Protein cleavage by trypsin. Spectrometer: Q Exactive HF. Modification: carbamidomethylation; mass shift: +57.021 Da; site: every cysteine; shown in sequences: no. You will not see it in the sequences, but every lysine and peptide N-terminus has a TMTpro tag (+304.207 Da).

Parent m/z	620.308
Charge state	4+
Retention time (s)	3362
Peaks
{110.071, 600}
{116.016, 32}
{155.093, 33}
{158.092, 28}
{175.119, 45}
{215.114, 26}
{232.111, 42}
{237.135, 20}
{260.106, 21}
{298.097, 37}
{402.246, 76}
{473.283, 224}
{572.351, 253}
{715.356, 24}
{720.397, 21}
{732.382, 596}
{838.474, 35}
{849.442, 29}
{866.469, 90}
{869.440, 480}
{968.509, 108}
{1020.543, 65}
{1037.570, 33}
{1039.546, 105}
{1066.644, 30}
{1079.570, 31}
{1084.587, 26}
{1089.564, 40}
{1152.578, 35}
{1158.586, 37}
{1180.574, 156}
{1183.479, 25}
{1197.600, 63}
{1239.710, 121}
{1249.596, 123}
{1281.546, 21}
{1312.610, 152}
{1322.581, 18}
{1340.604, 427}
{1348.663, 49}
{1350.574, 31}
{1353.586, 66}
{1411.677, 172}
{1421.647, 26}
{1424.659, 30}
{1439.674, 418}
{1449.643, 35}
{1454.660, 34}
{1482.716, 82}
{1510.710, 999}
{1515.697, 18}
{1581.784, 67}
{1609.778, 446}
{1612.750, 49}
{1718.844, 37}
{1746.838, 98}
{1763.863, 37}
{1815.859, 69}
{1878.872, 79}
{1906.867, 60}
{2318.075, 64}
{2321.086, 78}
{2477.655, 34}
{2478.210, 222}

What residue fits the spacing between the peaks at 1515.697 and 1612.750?
The distance between the peaks is 97.053, which fits the residue mass of proline (P), 97.053.

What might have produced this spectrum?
{"FREEPGCCVAVHCVAGLGR": "almost certain"}

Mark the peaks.
110.071 -> Imm-H, 158.092 -> y(1)-17, 175.119 -> y(1), 215.114 -> y(2)-17, 232.111 -> internal CV-28, 237.135 -> internal VH, 260.106 -> internal CV, 298.097 -> internal HC, 402.246 -> y(4), 473.283 -> y(5), 572.351 -> y(6), 715.356 -> y(7)-17, 720.397 -> b(3)-17, 732.382 -> y(7), 838.474 -> a(4), 849.442 -> b(4)-17, 866.469 -> b(4), 869.440 -> y(8), 968.509 -> y(9), 1020.543 -> b(6), 1039.546 -> y(10), 1152.578 -> a(7), 1180.574 -> b(7), 1312.610 -> a(8), 1340.604 -> b(8), 1411.677 -> a(9), 1439.674 -> b(9), 1482.716 -> a(10), 1510.710 -> b(10), 1515.697 -> y(14), 1581.784 -> a(11), 1609.778 -> b(11), 1612.750 -> y(15), 1718.844 -> a(12), 1746.838 -> b(12), 1878.872 -> a(13), 1906.867 -> b(13), 2478.210 -> prec

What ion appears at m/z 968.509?
m/z: 968.509 | Ion: y(9) | Description: the last 9 residues (VHCVAGLGR), charge 1+

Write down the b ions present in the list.
b4, b6, b7, b8, b9, b10, b11, b12 and b13.

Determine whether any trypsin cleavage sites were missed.
Count: 1. Location: after R2.